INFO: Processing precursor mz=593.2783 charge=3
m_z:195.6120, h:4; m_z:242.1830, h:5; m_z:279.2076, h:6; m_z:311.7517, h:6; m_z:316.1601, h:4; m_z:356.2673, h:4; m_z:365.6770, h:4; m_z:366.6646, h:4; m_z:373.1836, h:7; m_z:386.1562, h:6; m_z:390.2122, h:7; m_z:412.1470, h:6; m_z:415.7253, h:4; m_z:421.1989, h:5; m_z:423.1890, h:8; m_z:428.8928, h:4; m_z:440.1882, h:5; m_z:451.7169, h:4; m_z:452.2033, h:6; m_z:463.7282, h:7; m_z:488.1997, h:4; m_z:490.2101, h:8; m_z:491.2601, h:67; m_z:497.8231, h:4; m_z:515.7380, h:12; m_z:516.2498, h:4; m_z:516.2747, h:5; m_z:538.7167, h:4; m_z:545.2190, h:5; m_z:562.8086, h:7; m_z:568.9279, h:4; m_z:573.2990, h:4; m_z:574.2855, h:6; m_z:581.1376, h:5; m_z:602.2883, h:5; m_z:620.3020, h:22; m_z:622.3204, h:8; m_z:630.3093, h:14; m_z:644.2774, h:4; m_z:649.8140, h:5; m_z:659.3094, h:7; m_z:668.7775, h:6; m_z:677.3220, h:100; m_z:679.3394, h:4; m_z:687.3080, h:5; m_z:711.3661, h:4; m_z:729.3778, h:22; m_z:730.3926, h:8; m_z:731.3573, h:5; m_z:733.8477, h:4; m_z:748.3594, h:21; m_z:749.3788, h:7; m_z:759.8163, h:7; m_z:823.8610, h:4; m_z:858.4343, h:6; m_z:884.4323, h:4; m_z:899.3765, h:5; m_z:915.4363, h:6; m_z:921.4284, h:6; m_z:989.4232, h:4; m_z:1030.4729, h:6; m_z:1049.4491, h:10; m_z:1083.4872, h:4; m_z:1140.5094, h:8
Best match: LKSEDGVEGDAGETQSR, probability 99%
Modifications: none | Formula: C70H116N22O32 | Calculated monoisotopic mass: 1776.8126 Da | Intensity explained: 66% | Bond coverage: 11 of 16 | Observed mass: 1776.813 Da
Annotated peaks:
- y3++, 195.6120
- b2, 242.1830
- y7-H2O++, 365.6770
- y3-NH3, 373.1836
- y3, 390.2122
- b8-NH3++, 421.1989
- y8-H2O++, 423.1890
- y4, 491.2601
- b10++, 515.7380
- b5, 573.2990
- y5-H2O, 602.2883
- y5, 620.3020
- b6, 630.3093
- b13++, 644.2774
- y6-H2O, 659.3094
- y6, 677.3220
- b7-H2O, 711.3661
- b7, 729.3778
- y7, 748.3594
- y15-H2O++, 759.8163
- y16-H2O++, 823.8610
- b8, 858.4343
- b9, 915.4363
- b10, 1030.4729
- y10, 1049.4491
- b11-H2O, 1083.4872
- b12-H2O, 1140.5094

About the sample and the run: The sample material stems from Ovis aries. Digestion of the proteins employed trypsin. These spectra were measured on timsTOF Pro.